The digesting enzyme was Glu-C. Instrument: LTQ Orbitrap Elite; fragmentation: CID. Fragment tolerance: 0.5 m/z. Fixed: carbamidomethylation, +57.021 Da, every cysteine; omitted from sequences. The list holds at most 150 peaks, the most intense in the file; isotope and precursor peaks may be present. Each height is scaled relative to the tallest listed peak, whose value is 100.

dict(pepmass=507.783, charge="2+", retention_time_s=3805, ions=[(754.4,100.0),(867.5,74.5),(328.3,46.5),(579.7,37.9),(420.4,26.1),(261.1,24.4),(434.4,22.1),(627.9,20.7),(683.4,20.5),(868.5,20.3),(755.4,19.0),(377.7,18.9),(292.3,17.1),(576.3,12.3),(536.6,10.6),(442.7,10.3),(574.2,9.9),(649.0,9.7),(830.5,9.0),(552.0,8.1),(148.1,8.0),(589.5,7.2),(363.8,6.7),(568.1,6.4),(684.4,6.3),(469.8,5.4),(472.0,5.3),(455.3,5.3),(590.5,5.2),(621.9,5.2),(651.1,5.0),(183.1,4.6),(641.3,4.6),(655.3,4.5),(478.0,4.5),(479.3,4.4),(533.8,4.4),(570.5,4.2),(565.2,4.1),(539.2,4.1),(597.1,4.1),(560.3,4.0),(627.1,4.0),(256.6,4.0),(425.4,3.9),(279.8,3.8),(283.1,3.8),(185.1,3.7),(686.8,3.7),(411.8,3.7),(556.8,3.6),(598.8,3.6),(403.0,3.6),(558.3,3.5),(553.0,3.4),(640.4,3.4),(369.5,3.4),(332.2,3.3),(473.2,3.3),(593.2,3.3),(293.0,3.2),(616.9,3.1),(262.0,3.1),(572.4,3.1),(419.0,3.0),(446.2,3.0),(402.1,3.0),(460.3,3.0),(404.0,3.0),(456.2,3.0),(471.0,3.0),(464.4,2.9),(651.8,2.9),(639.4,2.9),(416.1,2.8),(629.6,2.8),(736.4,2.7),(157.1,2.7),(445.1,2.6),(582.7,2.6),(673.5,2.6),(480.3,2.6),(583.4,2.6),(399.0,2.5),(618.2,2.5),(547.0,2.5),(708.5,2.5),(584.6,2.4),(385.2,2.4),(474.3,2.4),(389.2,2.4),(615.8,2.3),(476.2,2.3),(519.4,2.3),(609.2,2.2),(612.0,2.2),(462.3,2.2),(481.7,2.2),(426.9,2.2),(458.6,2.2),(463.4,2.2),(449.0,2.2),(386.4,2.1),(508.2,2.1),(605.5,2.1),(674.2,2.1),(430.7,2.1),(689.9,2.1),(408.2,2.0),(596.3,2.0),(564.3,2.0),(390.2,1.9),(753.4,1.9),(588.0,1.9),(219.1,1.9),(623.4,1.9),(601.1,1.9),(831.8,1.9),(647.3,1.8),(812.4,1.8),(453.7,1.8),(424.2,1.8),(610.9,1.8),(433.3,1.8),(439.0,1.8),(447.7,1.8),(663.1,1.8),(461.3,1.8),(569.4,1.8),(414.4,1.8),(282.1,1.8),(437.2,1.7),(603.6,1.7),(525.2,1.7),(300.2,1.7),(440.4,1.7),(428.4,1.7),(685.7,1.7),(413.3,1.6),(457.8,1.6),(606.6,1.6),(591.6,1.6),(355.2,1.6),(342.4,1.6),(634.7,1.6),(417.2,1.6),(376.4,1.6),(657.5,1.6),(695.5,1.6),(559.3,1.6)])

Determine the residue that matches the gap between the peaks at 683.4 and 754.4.
The match is alanine (A): gap 71.0, residue mass 71.0.

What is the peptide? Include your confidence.
AINRDLAIE, firm

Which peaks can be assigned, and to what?
148.1  y1
261.1  y2
332.2  y3
560.3  y5
830.5  y7
185.1  b2
455.3  b4
683.4  b6
754.4  b7
377.7  b7 2+
867.5  b8
434.4  b8 2+
736.4  b7-H2O
157.1  a2
684.4  b6 iso1
755.4  b7 iso1
868.5  b8 iso1

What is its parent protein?
Ubiquinone biosynthesis protein coq11, mitochondrial (coq11, O74482), residues 132 to 140.

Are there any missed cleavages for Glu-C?
No site was missed.